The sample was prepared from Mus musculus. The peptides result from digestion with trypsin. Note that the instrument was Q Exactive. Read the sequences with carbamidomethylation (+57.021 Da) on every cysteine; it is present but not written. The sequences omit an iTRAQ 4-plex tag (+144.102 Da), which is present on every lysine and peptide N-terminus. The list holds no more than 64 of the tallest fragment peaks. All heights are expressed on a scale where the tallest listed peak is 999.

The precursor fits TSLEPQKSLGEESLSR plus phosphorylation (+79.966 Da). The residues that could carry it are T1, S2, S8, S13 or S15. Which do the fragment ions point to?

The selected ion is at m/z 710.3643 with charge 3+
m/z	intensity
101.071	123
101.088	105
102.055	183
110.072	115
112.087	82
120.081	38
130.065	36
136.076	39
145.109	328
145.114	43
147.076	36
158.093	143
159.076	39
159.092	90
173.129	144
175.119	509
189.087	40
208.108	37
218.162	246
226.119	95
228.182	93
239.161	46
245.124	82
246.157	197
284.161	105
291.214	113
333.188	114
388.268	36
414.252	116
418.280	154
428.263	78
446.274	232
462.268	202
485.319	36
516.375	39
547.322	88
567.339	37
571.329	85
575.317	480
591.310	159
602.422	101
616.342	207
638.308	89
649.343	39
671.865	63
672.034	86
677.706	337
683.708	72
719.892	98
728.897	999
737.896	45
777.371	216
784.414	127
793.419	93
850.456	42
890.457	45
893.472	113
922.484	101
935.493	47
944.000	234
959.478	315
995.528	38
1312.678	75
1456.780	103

The modification is located at S8, i.e. TSLEPQKS(+79.97)LGEESLSR. Fits S8, not S13: y4 at 462.268, y5 at 591.310 and y7 at 777.371. A fit to b2 at 333.188, b3 at 446.274 and b4 at 575.317 is obtained with S8 and not with S2. On the basis of b1 at 246.157, b3 at 446.274 and b4 at 575.317, the site that fits is S8, not T1.

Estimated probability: 0.99
Fragment annotation:
| m/z | ion |
|---|---|
| 728.897 | y12-H3PO4^2 |
| 175.119 | y1 |
| 575.317 | b4 |
| 677.706 | parent-H3PO4^3 |
| 145.109 | intact tag |
| 959.478 | y9-H3PO4 |
| 218.162 | a1 |
| 446.274 | b3 |
| 777.371 | y7 |
| 616.342 | y10-H3PO4^2 |
| 462.268 | y4 |
| 246.157 | b1 |
| 102.055 | imm. E |
| 591.310 | y5 |
| 418.280 | a3 |
| 158.093 | y1-NH3 |
| 101.071 | imm. Q |
| 333.188 | b2 |
| 893.472 | y15-H3PO4^2 |
| 1456.780 | y12-H3PO4 |
| 226.119 | internal-PQ |
| 793.419 | y13-H3PO4^2 |
| 547.322 | a4 |
| 571.329 | b8-H3PO4^2 |
| 112.087 | imm. R-NH3 |
| 245.124 | y2-NH3 |
| 428.263 | b3-H2O |
| 890.457 | y8 |